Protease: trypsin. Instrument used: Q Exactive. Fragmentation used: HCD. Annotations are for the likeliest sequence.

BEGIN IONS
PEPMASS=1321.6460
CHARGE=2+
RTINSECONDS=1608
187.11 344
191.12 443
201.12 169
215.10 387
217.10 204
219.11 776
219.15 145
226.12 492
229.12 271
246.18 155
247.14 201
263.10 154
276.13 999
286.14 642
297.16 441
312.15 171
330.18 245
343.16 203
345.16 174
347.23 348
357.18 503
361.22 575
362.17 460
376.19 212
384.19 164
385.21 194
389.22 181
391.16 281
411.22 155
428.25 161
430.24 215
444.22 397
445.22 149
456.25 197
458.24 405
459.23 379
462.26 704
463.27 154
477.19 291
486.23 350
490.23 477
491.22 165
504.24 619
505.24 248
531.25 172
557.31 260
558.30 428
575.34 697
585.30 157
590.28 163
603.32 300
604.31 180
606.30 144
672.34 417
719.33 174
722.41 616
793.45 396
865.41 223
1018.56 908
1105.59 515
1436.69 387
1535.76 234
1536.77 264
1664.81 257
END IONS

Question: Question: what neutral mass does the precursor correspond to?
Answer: Subtract 1.00728 from the m/z and multiply the result by 2: 2641.277 Da.

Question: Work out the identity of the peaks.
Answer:
* 246.18 = y2 +VK
* 347.23 = y3 +T
* 462.26 = y4 +D
* 575.34 = y5 +I
* 722.41 = y6 +F
* 793.45 = y7 +A
* 1018.56 = y9 +PQ
* 1105.59 = y10 +S
* 1436.69 = y13 +DSE
* 1535.76 = y14 +V
* 1664.81 = y15 +E
* 219.11 = b2 +FA
* 276.13 = b3 +G
* 389.22 = b4 +I
* 504.24 = b5 +D
* 603.32 = b6 +V
* 865.41 = b8 +FD
* 486.23 = b5-H2O
* 585.30 = b6-H2O
* 191.12 = a2
* 361.22 = a4
* 187.11 = int. DV-CO
* 201.12 = int. TV
* 215.10 = int. DV
* 226.12 = int. PQ
* 229.12 = int. ID
* 247.14 = int. VF
* 263.10 = int. FD
* 286.14 = int. GID
* 297.16 = int. PQA
* 357.18 = int. AGID
* 362.17 = int. DVF
* 376.19 = int. FDI
* 384.19 = int. SPQA
* 385.21 = int. GIDV
* 444.22 = int. PQAF
* 557.31 = int. PQAFI
* 672.34 = int. PQAFID
* 1536.77 = y14 iso1

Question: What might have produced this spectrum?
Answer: FAGIDVFDIEVDSESPQAFIDTVK (very high, 99%)

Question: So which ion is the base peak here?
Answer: At m/z 276.13: b3, corresponding to the first 3 residues (FAG), charge 1+.